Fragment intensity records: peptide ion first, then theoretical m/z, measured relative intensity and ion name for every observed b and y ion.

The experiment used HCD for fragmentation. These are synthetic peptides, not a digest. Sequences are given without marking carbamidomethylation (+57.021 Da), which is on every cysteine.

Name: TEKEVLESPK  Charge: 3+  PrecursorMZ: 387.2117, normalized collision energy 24
<mz>147.11</mz><i>110</i> = y1,
<mz>166.10</mz><i>10</i> = y3(2+),
<mz>230.62</mz><i>40</i> = y4(2+),
<mz>231.10</mz><i>120</i> = b2,
<mz>244.17</mz><i>500</i> = y2,
<mz>244.62</mz><i>30</i> = b4(2+),
<mz>287.17</mz><i>160</i> = y5(2+),
<mz>294.16</mz><i>40</i> = b5(2+),
<mz>331.20</mz><i>490</i> = y3,
<mz>336.70</mz><i>330</i> = y6(2+),
<mz>350.70</mz><i>40</i> = b6(2+),
<mz>359.19</mz><i>60</i> = b3,
<mz>401.22</mz><i>10</i> = y7(2+),
<mz>415.22</mz><i>20</i> = b7(2+),
<mz>460.24</mz><i>1000</i> = y4,
<mz>465.27</mz><i>310</i> = y8(2+),
<mz>488.24</mz><i>270</i> = b4,
<mz>529.79</mz><i>160</i> = y9(2+),
<mz>573.32</mz><i>500</i> = y5,
<mz>587.30</mz><i>610</i> = b5,
<mz>672.39</mz><i>80</i> = y6,
<mz>700.39</mz><i>60</i> = b6,
<mz>801.44</mz><i>90</i> = y7

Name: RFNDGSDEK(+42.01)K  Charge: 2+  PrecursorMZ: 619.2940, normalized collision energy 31
<mz>147.11</mz><i>480</i> = y1,
<mz>317.22</mz><i>880</i> = y2,
<mz>418.22</mz><i>30</i> = b3,
<mz>446.26</mz><i>230</i> = y3,
<mz>533.25</mz><i>790</i> = b4,
<mz>546.24</mz><i>20</i> = b9(2+),
<mz>561.29</mz><i>20</i> = y4,
<mz>590.27</mz><i>40</i> = b5,
<mz>677.30</mz><i>80</i> = b6,
<mz>705.34</mz><i>500</i> = y6,
<mz>792.33</mz><i>840</i> = b7,
<mz>921.37</mz><i>1000</i> = b8,
<mz>934.41</mz><i>20</i> = y8,
<mz>1081.48</mz><i>30</i> = y9,
<mz>1091.48</mz><i>610</i> = b9

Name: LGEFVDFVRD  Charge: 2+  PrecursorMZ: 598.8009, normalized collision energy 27
<mz>171.11</mz><i>410</i> = b2,
<mz>290.15</mz><i>170</i> = y2,
<mz>300.16</mz><i>610</i> = b3,
<mz>375.69</mz><i>30</i> = y6(2+),
<mz>389.21</mz><i>150</i> = y3,
<mz>447.22</mz><i>240</i> = b4,
<mz>449.23</mz><i>50</i> = y7(2+),
<mz>513.75</mz><i>40</i> = y8(2+),
<mz>532.28</mz><i>40</i> = b9(2+),
<mz>536.28</mz><i>320</i> = y4,
<mz>542.26</mz><i>30</i> = y9(2+),
<mz>546.29</mz><i>90</i> = b5,
<mz>651.31</mz><i>1000</i> = y5,
<mz>661.32</mz><i>40</i> = b6,
<mz>750.38</mz><i>660</i> = y6,
<mz>808.39</mz><i>10</i> = b7,
<mz>897.45</mz><i>520</i> = y7,
<mz>1026.49</mz><i>110</i> = y8,
<mz>1083.51</mz><i>330</i> = y9

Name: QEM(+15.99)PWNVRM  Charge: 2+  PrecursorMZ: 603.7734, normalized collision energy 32
<mz>150.06</mz><i>60</i> = y1,
<mz>258.11</mz><i>100</i> = b2,
<mz>306.16</mz><i>90</i> = y2,
<mz>401.71</mz><i>140</i> = y6(2+),
<mz>405.14</mz><i>50</i> = b3,
<mz>405.23</mz><i>60</i> = y3,
<mz>475.22</mz><i>30</i> = y7(2+),
<mz>519.27</mz><i>190</i> = y4,
<mz>529.25</mz><i>70</i> = b8(2+),
<mz>705.35</mz><i>150</i> = y5,
<mz>802.40</mz><i>1000</i> = y6,
<mz>949.44</mz><i>130</i> = y7,
<mz>1078.48</mz><i>20</i> = y8

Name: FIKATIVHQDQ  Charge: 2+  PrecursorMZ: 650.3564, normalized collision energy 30
<mz>147.08</mz><i>733</i> = y1,
<mz>261.16</mz><i>267</i> = b2,
<mz>262.10</mz><i>178</i> = y2,
<mz>389.25</mz><i>67</i> = b3,
<mz>390.16</mz><i>222</i> = y3,
<mz>455.78</mz><i>89</i> = b8(2+),
<mz>460.29</mz><i>289</i> = b4,
<mz>519.81</mz><i>89</i> = b9(2+),
<mz>520.28</mz><i>1000</i> = y9(2+),
<mz>527.22</mz><i>822</i> = y4,
<mz>561.34</mz><i>67</i> = b5,
<mz>576.82</mz><i>111</i> = y10(2+),
<mz>577.32</mz><i>333</i> = b10(2+),
<mz>626.29</mz><i>311</i> = y5,
<mz>674.42</mz><i>44</i> = b6,
<mz>739.37</mz><i>133</i> = y6,
<mz>773.49</mz><i>111</i> = b7,
<mz>840.42</mz><i>489</i> = y7,
<mz>910.55</mz><i>133</i> = b8,
<mz>911.46</mz><i>733</i> = y8,
<mz>1039.55</mz><i>711</i> = y9

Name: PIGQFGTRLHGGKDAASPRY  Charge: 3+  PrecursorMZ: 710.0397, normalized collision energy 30
<mz>211.14</mz><i>207</i> = b2,
<mz>268.17</mz><i>103</i> = b3,
<mz>396.22</mz><i>103</i> = b4,
<mz>511.26</mz><i>103</i> = y10(2+),
<mz>554.31</mz><i>34</i> = b10(2+),
<mz>579.79</mz><i>34</i> = y11(2+),
<mz>593.30</mz><i>34</i> = y5,
<mz>664.34</mz><i>207</i> = y6,
<mz>675.38</mz><i>103</i> = b13(2+),
<mz>732.89</mz><i>69</i> = b14(2+),
<mz>779.37</mz><i>103</i> = y7,
<mz>793.41</mz><i>241</i> = y15(2+),
<mz>866.95</mz><i>276</i> = y16(2+),
<mz>930.98</mz><i>103</i> = y17(2+),
<mz>959.49</mz><i>1000</i> = y18(2+),
<mz>1016.03</mz><i>172</i> = y19(2+),
<mz>1021.51</mz><i>103</i> = y10

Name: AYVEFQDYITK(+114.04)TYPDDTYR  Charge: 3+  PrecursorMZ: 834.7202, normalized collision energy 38
<mz>175.12</mz><i>180</i> = y1,
<mz>235.11</mz><i>720</i> = b2,
<mz>334.18</mz><i>140</i> = b3,
<mz>338.18</mz><i>70</i> = y2,
<mz>383.67</mz><i>50</i> = y6(2+),
<mz>439.23</mz><i>500</i> = y3,
<mz>463.22</mz><i>70</i> = b4,
<mz>554.26</mz><i>460</i> = y4,
<mz>610.29</mz><i>20</i> = b5,
<mz>669.28</mz><i>110</i> = y5,
<mz>687.32</mz><i>20</i> = y10(2+),
<mz>738.35</mz><i>10</i> = b6,
<mz>766.34</mz><i>1000</i> = y6,
<mz>853.37</mz><i>10</i> = b7,
<mz>929.40</mz><i>350</i> = y7,
<mz>1030.45</mz><i>430</i> = y8,
<mz>1032.47</mz><i>20</i> = b16(2+),
<mz>1272.59</mz><i>110</i> = y9,
<mz>1373.63</mz><i>240</i> = y10,
<mz>1486.72</mz><i>90</i> = y11,
<mz>1649.78</mz><i>30</i> = y12,
<mz>1764.81</mz><i>20</i> = y13

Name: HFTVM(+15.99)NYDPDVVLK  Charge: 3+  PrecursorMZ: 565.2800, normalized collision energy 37
<mz>147.11</mz><i>250</i> = y1,
<mz>260.20</mz><i>280</i> = y2,
<mz>285.13</mz><i>720</i> = b2,
<mz>316.65</mz><i>200</i> = b5(2+),
<mz>335.71</mz><i>190</i> = y6(2+),
<mz>359.27</mz><i>260</i> = y3,
<mz>386.18</mz><i>310</i> = b3,
<mz>455.20</mz><i>20</i> = b7(2+),
<mz>458.33</mz><i>240</i> = y4,
<mz>485.25</mz><i>880</i> = b4,
<mz>573.36</mz><i>120</i> = y5,
<mz>632.29</mz><i>390</i> = b5,
<mz>670.41</mz><i>1000</i> = y6,
<mz>746.33</mz><i>320</i> = b6,
<mz>785.44</mz><i>280</i> = y7,
<mz>948.50</mz><i>40</i> = y8

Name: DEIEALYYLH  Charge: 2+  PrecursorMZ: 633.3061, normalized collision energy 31
<mz>156.08</mz><i>350</i> = y1,
<mz>245.08</mz><i>1000</i> = b2,
<mz>269.16</mz><i>260</i> = y2,
<mz>358.16</mz><i>180</i> = b3,
<mz>432.22</mz><i>210</i> = y3,
<mz>487.20</mz><i>80</i> = b4,
<mz>558.24</mz><i>60</i> = b5,
<mz>595.29</mz><i>260</i> = y4,
<mz>671.32</mz><i>20</i> = b6,
<mz>708.37</mz><i>180</i> = y5,
<mz>779.41</mz><i>340</i> = y6,
<mz>908.45</mz><i>300</i> = y7,
<mz>1021.54</mz><i>110</i> = y8

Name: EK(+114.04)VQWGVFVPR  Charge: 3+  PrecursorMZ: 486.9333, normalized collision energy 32
<mz>175.12</mz><i>90</i> = y1,
<mz>259.66</mz><i>30</i> = y4(2+),
<mz>272.17</mz><i>280</i> = y2,
<mz>371.24</mz><i>170</i> = y3,
<mz>372.19</mz><i>50</i> = b2,
<mz>421.71</mz><i>20</i> = b6(2+),
<mz>471.26</mz><i>60</i> = b3,
<mz>518.31</mz><i>1000</i> = y4,
<mz>599.31</mz><i>60</i> = b4,
<mz>617.38</mz><i>250</i> = y5,
<mz>674.40</mz><i>410</i> = y6,
<mz>842.42</mz><i>90</i> = b6,
<mz>860.48</mz><i>80</i> = y7,
<mz>941.48</mz><i>20</i> = b7